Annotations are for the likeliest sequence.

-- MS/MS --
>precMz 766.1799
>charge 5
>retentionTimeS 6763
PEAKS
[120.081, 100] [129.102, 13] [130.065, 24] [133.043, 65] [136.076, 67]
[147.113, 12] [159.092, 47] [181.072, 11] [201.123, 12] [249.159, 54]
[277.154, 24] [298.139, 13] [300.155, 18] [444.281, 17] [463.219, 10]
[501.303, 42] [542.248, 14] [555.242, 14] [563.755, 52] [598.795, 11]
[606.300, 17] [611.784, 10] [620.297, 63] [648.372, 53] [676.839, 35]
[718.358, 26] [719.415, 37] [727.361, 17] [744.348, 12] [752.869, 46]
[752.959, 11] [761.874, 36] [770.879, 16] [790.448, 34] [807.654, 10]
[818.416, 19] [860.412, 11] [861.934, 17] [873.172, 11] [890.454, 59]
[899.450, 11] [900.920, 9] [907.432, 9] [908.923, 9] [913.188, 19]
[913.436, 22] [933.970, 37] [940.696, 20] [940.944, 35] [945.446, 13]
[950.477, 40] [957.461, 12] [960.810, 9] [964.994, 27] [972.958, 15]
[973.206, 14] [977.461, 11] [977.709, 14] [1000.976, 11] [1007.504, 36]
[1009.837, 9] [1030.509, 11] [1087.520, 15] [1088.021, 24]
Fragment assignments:
120.08  immonium F
129.10  y1-H2O
133.04  immonium C(cam)
136.08  immonium Y
147.11  y1
159.09  immonium W
181.07  b1
201.12  int(SL)
444.28  y4
501.30  y5
555.24  b9-NH3^2
563.76  b9^2
611.78  b10-NH3^2
620.30  b10^2
648.37  y6
676.84  b11^2
718.36  b12-H2O^2
719.42  y7
727.36  b12^2
761.87  b13-H2O^2
770.88  b13^2
790.45  y8
818.42  b14-H2O^2
890.45  y15^2
907.43  b15^2
933.97  y16^2
950.48  y9
1007.50  y17^2
1087.52  y18^2
1088.02  y18^2 13C
Ranked matches: {"(+43.01)-HLHTLDHNDIITSLC(+57.02)FSPNRYWLC(+57.02)AAFGPSIK": "very weak, 25%"}
Neutral mass: 3825.863 Da

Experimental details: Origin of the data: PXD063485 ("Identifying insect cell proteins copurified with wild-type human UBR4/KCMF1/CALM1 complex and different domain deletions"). This sample is of Trichoplusia ni origin. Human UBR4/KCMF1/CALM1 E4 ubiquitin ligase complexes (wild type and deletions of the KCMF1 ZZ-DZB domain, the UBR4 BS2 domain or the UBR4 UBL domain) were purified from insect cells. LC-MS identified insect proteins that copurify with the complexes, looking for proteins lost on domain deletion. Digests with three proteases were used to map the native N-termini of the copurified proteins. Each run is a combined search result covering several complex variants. Experimental condition: strain: High Five cells; material: purified recombinant human UBR4/KCMF1/CALM1 complex with copurified insect proteins; extract: HisTrap affinity and size-exclusion purification. The proteins were cleaved with trypsin. Recorded with HCD fragmentation (instrument: Orbitrap Exploris 480).